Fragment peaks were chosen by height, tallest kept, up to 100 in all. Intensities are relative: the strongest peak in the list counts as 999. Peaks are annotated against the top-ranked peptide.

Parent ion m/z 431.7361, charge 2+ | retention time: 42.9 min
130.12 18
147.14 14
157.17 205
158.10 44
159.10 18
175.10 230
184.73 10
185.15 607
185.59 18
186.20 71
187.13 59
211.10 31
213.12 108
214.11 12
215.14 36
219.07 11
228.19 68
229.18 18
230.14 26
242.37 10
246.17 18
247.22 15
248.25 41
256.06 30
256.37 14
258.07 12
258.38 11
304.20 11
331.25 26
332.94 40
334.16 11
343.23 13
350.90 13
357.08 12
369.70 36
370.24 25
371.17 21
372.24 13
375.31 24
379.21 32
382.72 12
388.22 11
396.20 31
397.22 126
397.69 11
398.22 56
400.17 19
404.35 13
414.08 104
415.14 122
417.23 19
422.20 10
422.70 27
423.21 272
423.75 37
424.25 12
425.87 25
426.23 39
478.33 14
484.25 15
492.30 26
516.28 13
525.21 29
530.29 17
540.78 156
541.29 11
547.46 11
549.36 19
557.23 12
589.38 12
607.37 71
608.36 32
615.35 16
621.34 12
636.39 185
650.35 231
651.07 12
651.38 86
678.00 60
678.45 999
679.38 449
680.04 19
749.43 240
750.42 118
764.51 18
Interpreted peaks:
157.17	a2
185.15	b2
228.19	a3
230.14	y2-H2O
248.25	y2
256.06	b3
375.31	y7^2+
379.21	y3
492.30	y4
607.37	y5
608.36	y5 iso1
678.45	y6
679.38	y6 iso1
749.43	y7
750.42	y7 iso1
Sequences that fit: {"IAADLMTK": "near certain, 99%"}
Modified residues: none; Molecular formula: C37H67N9O12S; Monoisotopic mass: 861.4630 Da; Mass error: -6.2 ppm; Matched intensity: 51%; Bonds covered: 6 of 7; Protein: Glutamate--cysteine ligase (AB1Y20_020018, A0AB34JW61); Position in protein: 656-663; Observed mass: 861.458 Da; Order not fixed by the main ion series: T7-K8

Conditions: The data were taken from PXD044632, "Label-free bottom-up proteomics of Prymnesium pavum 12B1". Biological source: Prymnesium parvum. The proteins were cleaved with trypsin. The spectra come from Orbitrap Fusion, and fragmentation was by CID. MS2 resolution: low (0.5 m/z tolerance).